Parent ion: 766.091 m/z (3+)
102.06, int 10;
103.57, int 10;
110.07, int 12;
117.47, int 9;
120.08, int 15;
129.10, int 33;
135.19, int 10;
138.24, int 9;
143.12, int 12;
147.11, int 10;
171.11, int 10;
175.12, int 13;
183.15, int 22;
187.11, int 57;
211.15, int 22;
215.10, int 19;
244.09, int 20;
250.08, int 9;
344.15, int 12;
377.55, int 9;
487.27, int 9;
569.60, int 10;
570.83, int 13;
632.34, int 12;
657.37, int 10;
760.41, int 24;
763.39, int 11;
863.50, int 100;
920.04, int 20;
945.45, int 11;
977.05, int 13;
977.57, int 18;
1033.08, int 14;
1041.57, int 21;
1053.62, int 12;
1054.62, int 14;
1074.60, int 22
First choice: DVENLPLQEALSKVEETLIR, probability 90%
Theoretical neutral mass: 2295.2322 Da
Cleavages seen: 7 of 19
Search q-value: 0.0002
Order not fixed by the main ion series: D1-V2, P6-L11, S12-V14, E15-I19
Peak assignments: y15 2+ at 863.50, a2 at 187.11, y6 at 760.41, y9 at 1074.60, internal LP-CO at 183.15, internal LP at 211.15, y18 2+ at 1041.57, y16 2+ at 920.04, internal EN at 244.09, b2 at 215.10, y18-NH3 2+ at 1033.08, y17 2+ at 977.05, y1 at 175.12, b3 at 344.15, b7-H2O at 763.39, immonium E at 102.06

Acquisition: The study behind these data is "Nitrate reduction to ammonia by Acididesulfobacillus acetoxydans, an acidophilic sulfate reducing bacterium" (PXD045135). This sample is of Acididesulfobacillus acetoxydans origin. Recorded for this sample: strain: DSM 29876; material: cells; medium: anoxic basal medium with glycerol and yeast extract; time: mid-exponential phase; treatment: nitrate as electron acceptor (20 mM nitrate). Proteolysis was carried out with trypsin. Instrument = Orbitrap Exploris 480; fragmentation = HCD.